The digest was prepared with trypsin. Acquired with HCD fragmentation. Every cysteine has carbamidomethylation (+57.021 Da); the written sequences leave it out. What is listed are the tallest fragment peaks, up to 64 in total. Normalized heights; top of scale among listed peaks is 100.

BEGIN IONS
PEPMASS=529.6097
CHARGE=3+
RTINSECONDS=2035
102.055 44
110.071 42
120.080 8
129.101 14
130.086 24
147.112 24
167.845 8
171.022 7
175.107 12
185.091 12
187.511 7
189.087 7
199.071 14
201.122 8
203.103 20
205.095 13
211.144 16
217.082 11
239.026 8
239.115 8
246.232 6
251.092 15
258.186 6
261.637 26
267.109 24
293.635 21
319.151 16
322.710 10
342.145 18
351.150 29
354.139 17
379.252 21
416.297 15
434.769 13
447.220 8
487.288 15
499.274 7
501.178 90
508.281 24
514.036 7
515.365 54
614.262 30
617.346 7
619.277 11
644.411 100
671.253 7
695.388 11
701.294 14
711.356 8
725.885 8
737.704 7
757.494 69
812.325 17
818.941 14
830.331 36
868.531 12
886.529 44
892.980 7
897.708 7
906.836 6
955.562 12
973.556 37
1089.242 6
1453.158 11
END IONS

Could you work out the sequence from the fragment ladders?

For precursor m/z 529.6097 and charge 3+: neutral mass 1585.807 Da.

y ladder, starting at 19.018 for water plus a proton, read from the C-terminus:
y1 147.112: +128.094 = K
y3 416.297: +269.185 = a gap, perhaps L/I + R
y4 515.365: +99.068 = V
y5 644.411: +129.046 = E
y6 757.494: +113.083 = L/I
y7 886.529: +129.035 = E
y8 973.556: +87.027 = S
Beyond the last y ion, up to the whole peptide (MH+): 613.26 = a gap that this step does not resolve

b series, N-terminal end first, starting from the mass of a proton (1.007):
b2 267.109: +266.102 = a gap, perhaps E + H
b3 354.139: +87.030 = S
b4 501.178: +147.039 = M(+15.99)
b5 614.262: +113.084 = L/I
b6 701.294: +87.032 = S
b7 830.331: +129.037 = E

These singly charged ions give only part of the sequence: {266.102}SM(+15.99)LSELEV{269.185}K. L stands for leucine or isoleucine, which have the same mass.

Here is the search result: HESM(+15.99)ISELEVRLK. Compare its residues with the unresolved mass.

266.102: HE, 266.102 by calculation
269.185: RL, 269.185 by calculation
Its calculated mass is 1585.813 Da, and the precursor gives 1585.807.

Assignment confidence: 0.99
Peak assignments: 102.055: imm E; 110.071: imm H; 129.101: y1-H2O; 130.086: y1-NH3; 147.112: y1; 189.087: int ES-CO; 199.071: int ES-H2O; 201.122: int IS; 217.082: int ES; 239.115: a2; 251.092: b4++; 258.186: y4++; 267.109: b2; 322.710: y5++; 342.145: b6-H2O++; 351.150: b6++; 354.139: b3; 379.252: y6++; 416.297: y3; 434.769: y7-H2O++; 487.288: y8++; 501.178: b4; 508.281: p-CH4SO+++; 515.365: y4; 614.262: b5; 617.346: y10++; 644.411: y5; 701.294: b6; 757.494: y6; 812.325: b7-H2O; 830.331: b7; 868.531: y7-H2O; 886.529: y7; 955.562: y8-H2O; 973.556: y8